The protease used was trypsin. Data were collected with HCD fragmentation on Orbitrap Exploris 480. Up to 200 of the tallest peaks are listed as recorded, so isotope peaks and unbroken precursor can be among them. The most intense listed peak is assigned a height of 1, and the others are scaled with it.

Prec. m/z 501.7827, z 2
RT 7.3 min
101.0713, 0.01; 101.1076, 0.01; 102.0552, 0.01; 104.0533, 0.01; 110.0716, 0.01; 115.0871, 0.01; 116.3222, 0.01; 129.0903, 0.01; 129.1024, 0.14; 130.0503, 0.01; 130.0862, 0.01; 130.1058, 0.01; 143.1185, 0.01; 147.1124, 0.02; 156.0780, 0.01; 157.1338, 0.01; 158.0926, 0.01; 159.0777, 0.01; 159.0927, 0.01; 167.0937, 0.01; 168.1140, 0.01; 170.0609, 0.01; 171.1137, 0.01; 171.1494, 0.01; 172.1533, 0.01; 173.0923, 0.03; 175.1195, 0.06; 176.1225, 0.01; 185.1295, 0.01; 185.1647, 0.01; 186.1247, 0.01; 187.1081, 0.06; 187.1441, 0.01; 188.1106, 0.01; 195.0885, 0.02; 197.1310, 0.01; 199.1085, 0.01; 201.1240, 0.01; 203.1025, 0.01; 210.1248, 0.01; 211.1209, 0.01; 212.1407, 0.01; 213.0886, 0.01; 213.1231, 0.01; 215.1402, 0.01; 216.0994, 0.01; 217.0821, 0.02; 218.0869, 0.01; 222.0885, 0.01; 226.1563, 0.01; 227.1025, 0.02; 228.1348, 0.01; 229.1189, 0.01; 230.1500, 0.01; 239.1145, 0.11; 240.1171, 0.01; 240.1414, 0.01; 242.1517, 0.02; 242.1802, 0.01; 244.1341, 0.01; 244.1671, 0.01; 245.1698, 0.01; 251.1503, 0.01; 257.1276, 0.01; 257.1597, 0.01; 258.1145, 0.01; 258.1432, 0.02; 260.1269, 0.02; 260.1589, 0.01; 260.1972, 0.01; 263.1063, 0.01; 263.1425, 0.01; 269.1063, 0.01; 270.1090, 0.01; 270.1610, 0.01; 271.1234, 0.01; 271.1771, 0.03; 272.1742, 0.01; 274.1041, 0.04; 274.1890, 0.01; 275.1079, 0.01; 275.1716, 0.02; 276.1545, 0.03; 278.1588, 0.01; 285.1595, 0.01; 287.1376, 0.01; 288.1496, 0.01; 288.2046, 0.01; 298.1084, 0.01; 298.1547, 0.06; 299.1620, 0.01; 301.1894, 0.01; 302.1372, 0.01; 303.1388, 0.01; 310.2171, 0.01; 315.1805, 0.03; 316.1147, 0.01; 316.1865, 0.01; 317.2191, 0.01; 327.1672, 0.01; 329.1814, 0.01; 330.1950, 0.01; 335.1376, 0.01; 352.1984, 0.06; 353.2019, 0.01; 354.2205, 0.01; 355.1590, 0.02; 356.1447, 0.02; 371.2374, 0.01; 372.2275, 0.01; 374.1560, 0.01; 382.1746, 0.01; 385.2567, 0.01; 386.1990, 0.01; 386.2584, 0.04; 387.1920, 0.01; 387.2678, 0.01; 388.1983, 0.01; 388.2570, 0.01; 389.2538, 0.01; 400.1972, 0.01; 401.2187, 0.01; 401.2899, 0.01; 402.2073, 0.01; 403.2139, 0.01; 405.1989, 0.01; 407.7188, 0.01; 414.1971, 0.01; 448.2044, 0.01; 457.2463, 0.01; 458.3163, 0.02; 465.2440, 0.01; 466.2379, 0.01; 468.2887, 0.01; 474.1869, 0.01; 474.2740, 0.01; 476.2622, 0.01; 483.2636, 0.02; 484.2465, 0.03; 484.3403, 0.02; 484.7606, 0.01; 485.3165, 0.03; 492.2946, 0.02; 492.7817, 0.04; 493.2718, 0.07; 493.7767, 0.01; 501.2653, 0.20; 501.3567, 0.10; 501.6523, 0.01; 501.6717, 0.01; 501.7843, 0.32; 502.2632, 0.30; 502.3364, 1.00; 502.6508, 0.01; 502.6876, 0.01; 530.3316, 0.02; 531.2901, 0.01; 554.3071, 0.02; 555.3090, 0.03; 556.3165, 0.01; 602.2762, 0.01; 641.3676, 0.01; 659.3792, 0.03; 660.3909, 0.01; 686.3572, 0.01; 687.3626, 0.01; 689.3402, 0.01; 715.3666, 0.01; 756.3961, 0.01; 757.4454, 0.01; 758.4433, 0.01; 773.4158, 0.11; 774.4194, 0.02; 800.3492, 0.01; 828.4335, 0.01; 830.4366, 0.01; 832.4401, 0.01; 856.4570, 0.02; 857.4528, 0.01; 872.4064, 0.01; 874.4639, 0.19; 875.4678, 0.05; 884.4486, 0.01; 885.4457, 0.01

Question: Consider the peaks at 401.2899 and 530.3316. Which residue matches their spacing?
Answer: Delta = 129.0417; match: glutamate (E) (residue mass 129.0426).

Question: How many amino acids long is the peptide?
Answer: 8 residues.

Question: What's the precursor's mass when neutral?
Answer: Computed: 1001.551 Da. Method: (m/z − 1.00728) × 2.

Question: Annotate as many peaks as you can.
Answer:
mz,ion
101.1076,a1
102.0552,immonium E
158.0926,y1-NH3
175.1195,y1
176.1225,y1+i
212.1407,b2-H2O
213.1231,b2-NH3
230.1500,b2
257.1597,y4-NH3²⁺
271.1771,y2-NH3
288.2046,y2
327.1672,b3-NH3
330.1950,y5²⁺
401.2899,y3
474.1869,internal TNEE
492.7817,precursor-H2O²⁺
493.2718,precursor-NH3²⁺
493.7767,precursor-NH3²⁺+i
501.7843,precursor²⁺
530.3316,y4
602.2762,b5
641.3676,y5-H2O
659.3792,y5
715.3666,b6
756.3961,y6-NH3
773.4158,y6
774.4194,y6+i
856.4570,y7-H2O
857.4528,y7-H2O+i
874.4639,y7
875.4678,y7+i

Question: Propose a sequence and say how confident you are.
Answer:
- KTNEELLR (99%)

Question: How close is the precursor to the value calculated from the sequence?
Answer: The error is +0.3 ppm relative to the theoretical m/z of 501.7826.

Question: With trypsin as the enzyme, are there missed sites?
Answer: Cleavage did not occur after K1; the total is 1.

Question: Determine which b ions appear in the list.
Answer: b2, b5 and b6.

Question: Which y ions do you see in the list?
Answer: y1, y2, y3, y4, y5, y6 and y7.